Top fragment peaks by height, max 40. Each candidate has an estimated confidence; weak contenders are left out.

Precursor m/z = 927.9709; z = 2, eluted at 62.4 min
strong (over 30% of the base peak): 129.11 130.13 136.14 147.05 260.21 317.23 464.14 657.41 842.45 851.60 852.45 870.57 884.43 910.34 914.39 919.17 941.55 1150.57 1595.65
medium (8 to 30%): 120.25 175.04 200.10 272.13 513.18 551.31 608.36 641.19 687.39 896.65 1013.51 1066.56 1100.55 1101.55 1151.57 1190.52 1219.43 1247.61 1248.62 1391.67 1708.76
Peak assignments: p-H2O^2 at 919.17 | b9 at 914.39 | y1-H2O at 129.11 | y17^2 at 870.57 | y1 at 147.05 | y3 at 317.23 | y9 at 941.55 | y8 at 842.45 | y2 at 260.21 | b16 at 1595.65 | y4 at 464.14 | b14 at 1391.67 | b11 at 1100.55 | b12 at 1247.61 | y6 at 608.36 | b10 at 1013.51 | b6 at 641.19 | b5 at 513.18 | Imm-F at 120.25 | b17 at 1708.76 | b2 at 272.13 | b12 iso1 at 1248.62 | b14-H2O^2 at 687.39 | y5 at 551.31 | b11 iso1 at 1101.55
Best match: N[Deamidated]RGLAQGTDVSFGSFGLK
Match confidence: confident
Residues the ladder does not order: G3-A5, G7-D9

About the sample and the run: Proteins were proteolysed with trypsin. Instrument and fragmentation method: Orbitrap Fusion, HCD. MS2 resolution: low (0.5 m/z tolerance).